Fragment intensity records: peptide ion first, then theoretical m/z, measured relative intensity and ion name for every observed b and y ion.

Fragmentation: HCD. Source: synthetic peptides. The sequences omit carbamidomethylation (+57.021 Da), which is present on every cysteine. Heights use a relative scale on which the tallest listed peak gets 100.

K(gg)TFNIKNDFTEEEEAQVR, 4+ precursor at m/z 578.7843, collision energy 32
[175.119,29.0] = y1
[274.187,34.0] = y2
[344.193,12.0] = b2
[402.246,36.0] = y3
[473.283,95.0] = y4
[480.767,6.0] = b7(2+)
[491.261,10.0] = b3
[538.280,26.0] = b8(2+)
[602.326,100.0] = y5
[605.304,9.0] = b4
[611.814,12.0] = b9(2+)
[662.338,11.0] = b10(2+)
[718.388,28.0] = b5
[726.859,16.0] = b11(2+)
[731.368,68.0] = y6
[791.381,11.0] = b12(2+)
[855.902,7.0] = b13(2+)
[860.411,40.0] = y7
[989.453,9.0] = y8
[1222.621,6.0] = b9

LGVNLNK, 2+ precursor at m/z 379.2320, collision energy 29
[147.113,6.0] = y1
[171.113,18.0] = b2
[261.156,37.0] = y2
[270.181,2.0] = b3
[374.240,16.0] = y3
[384.224,12.0] = b4
[488.283,34.0] = y4
[587.351,23.0] = y5
[644.373,100.0] = y6

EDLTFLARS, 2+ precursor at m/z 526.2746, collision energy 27
[106.050,4.0] = y1
[245.077,36.0] = b2
[262.151,9.0] = y2
[297.174,3.0] = y5(2+)
[333.188,42.0] = y3
[347.698,7.0] = y6(2+)
[358.161,11.0] = b3
[404.240,5.0] = y7(2+)
[446.272,74.0] = y4
[459.209,9.0] = b4
[593.341,100.0] = y5
[606.277,2.0] = b5
[694.388,84.0] = y6
[807.472,30.0] = y7
[922.499,5.0] = y8

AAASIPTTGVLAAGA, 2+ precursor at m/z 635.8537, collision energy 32
[143.081,78.6] = b2
[147.076,100.0] = y2
[214.119,37.5] = b3
[218.114,53.6] = y3
[289.151,16.1] = y4
[301.151,69.6] = b4
[402.235,10.7] = y5
[414.235,26.8] = b5
[558.325,7.1] = y7
[760.420,5.4] = y9
[770.404,14.3] = b9
[857.473,51.8] = y10
[869.473,23.2] = b10
[982.557,5.4] = b11

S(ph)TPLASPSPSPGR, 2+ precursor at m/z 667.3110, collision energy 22
[329.193,7.0] = y3
[479.190,7.0] = b4
[513.278,9.0] = y5
[533.288,100.0] = y11(2+)
[550.227,10.0] = b5
[600.310,4.0] = y6
[637.259,5.0] = b6
[697.363,58.0] = y7
[784.395,58.0] = y8
[855.432,23.0] = y9
[968.516,8.0] = y10
[1005.429,2.0] = b10
[1065.569,4.0] = y11

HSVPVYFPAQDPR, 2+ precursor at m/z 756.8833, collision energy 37
[175.119,17.0] = y1
[225.098,55.0] = b2
[272.172,100.0] = y2
[324.167,15.0] = b3
[586.294,2.0] = y5
[683.347,13.0] = y6
[830.416,6.0] = y7
[993.479,8.0] = y8
[1092.547,3.0] = y9
[1189.600,46.0] = y10
[1288.668,5.0] = y11
[1375.700,5.0] = y12

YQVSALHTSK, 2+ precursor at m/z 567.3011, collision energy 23
[147.113,2.0] = y1
[234.145,3.0] = y2
[292.129,93.0] = b2
[335.193,7.0] = y3
[391.198,20.0] = b3
[421.740,3.0] = y8(2+)
[472.251,8.0] = y4
[478.230,3.0] = b4
[485.769,13.0] = y9(2+)
[549.267,2.0] = b5
[585.336,8.0] = y5
[656.373,9.0] = y6
[662.351,2.0] = b6
[743.405,57.0] = y7
[799.410,4.0] = b7
[842.473,100.0] = y8
[900.457,2.0] = b8
[970.532,2.0] = y9
[987.489,1.0] = b9

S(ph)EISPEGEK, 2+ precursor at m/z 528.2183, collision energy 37
[147.113,9.0] = y1
[276.155,3.0] = y2
[280.140,6.0] = y5(2+)
[297.048,4.0] = b2
[323.656,2.0] = y6(2+)
[333.177,28.0] = y3
[410.132,3.0] = b3
[462.219,8.0] = y4
[559.272,63.0] = y5
[646.304,100.0] = y6
[759.388,27.0] = y7
[888.431,4.0] = y8

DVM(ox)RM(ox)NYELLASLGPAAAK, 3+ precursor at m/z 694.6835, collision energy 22
[218.150,5.0] = y2
[457.277,20.0] = y5
[471.694,10.0] = b7(2+)
[514.298,100.0] = y6
[536.215,35.0] = b8(2+)
[592.757,85.0] = b9(2+)
[627.382,25.0] = y7
[649.299,70.0] = b10(2+)
[684.818,45.0] = b11(2+)
[714.414,60.0] = y8
[728.334,20.0] = b12(2+)
[785.452,65.0] = y9
[813.387,10.0] = b14(2+)
[898.536,20.0] = y10
[1011.620,10.0] = y11
[1071.423,20.0] = b8
[1184.507,25.0] = b9

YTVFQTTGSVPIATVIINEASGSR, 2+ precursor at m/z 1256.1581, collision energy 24
[175.119,4.0] = y1
[319.172,2.0] = y3
[364.187,2.0] = b3
[406.204,4.0] = y4
[477.242,2.0] = y5
[511.255,2.0] = b4
[606.284,2.0] = y6
[639.314,5.0] = b5
[720.327,11.0] = y7
[740.361,4.0] = b6
[833.411,9.0] = y8
[841.409,3.0] = b7
[898.430,5.0] = b8
[946.495,11.0] = y9
[985.463,4.0] = b9
[1001.034,3.0] = y20(2+)
[1045.564,4.0] = y10
[1074.568,4.0] = y21(2+)
[1084.531,10.0] = b10
[1146.611,6.0] = y11
[1181.584,6.0] = b11
[1217.648,10.0] = y12
[1294.668,2.0] = b12
[1330.733,3.0] = y13
[1427.785,100.0] = y14
[1526.854,9.0] = y15
[1613.886,5.0] = y16
[1670.907,11.0] = y17
[1771.955,6.0] = y18
[1873.003,6.0] = y19

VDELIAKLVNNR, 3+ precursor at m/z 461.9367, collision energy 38
[175.119,11.0] = y1
[215.103,27.0] = b2
[289.162,6.0] = y2
[344.145,9.0] = b3
[372.230,15.0] = y6(2+)
[403.205,21.0] = y3
[407.748,15.0] = y7(2+)
[457.229,2.0] = b4
[464.290,8.0] = y8(2+)
[502.273,48.0] = y4
[520.832,5.0] = y9(2+)
[585.354,2.0] = y10(2+)
[615.357,86.0] = y5
[642.867,4.0] = y11(2+)
[743.452,49.0] = y6
[814.489,100.0] = y7
[927.573,29.0] = y8
[1040.657,5.0] = y9

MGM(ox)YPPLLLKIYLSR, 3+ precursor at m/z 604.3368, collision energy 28
[175.119,1.0] = y1
[189.069,5.0] = b2
[336.105,17.0] = b3
[390.242,2.0] = y6(2+)
[446.784,2.0] = y7(2+)
[499.168,3.0] = b4
[503.326,1.0] = y8(2+)
[538.298,5.0] = y4
[608.395,11.0] = y10(2+)
[651.382,9.0] = y5
[656.921,100.0] = y11(2+)
[738.453,41.0] = y12(2+)
[779.477,5.0] = y6
[806.358,2.0] = b7
[811.971,6.0] = y13(2+)
[840.481,25.0] = y14(2+)
[892.561,3.0] = y7
[919.442,2.0] = b8
[1005.646,1.0] = y8
[1032.526,1.0] = b9
[1215.782,5.0] = y10
[1312.835,2.0] = y11

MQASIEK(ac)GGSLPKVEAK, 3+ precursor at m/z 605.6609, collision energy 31
[147.113,15.0] = y1
[218.150,43.0] = y2
[260.106,100.0] = b2
[331.143,29.0] = b3
[336.208,11.0] = y6(2+)
[347.193,20.0] = y3
[392.750,1.0] = y7(2+)
[415.707,2.0] = b7(2+)
[418.175,6.0] = b4
[446.261,14.0] = y4
[464.777,2.0] = y9(2+)
[493.287,11.0] = y10(2+)
[531.260,2.0] = b5
[574.356,7.0] = y5
[578.340,42.0] = y11(2+)
[642.862,36.0] = y12(2+)
[671.409,79.0] = y6
[699.404,21.0] = y13(2+)
[742.920,39.0] = y14(2+)
[778.438,87.0] = y15(2+)
[784.493,12.0] = y7
[830.408,2.0] = b7
[842.467,10.0] = y16(2+)
[871.525,9.0] = y8
[928.546,22.0] = y9
[985.568,98.0] = y10
[1155.673,29.0] = y11
[1284.716,16.0] = y12

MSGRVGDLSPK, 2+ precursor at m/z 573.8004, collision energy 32
[147.113,12.0] = y1
[219.080,2.0] = b2
[244.166,100.0] = y2
[331.198,12.0] = y3
[352.163,1.0] = b7(2+)
[432.202,4.0] = b4
[444.282,24.0] = y4
[452.221,2.0] = b9(2+)
[500.748,2.0] = b10(2+)
[508.280,3.0] = y10(2+)
[559.309,2.0] = y5
[588.292,1.0] = b6
[616.330,2.0] = y6
[703.319,74.0] = b7
[715.398,2.0] = y7
[816.403,14.0] = b8
[903.435,63.0] = b9
[928.521,2.0] = y9
[1015.553,4.0] = y10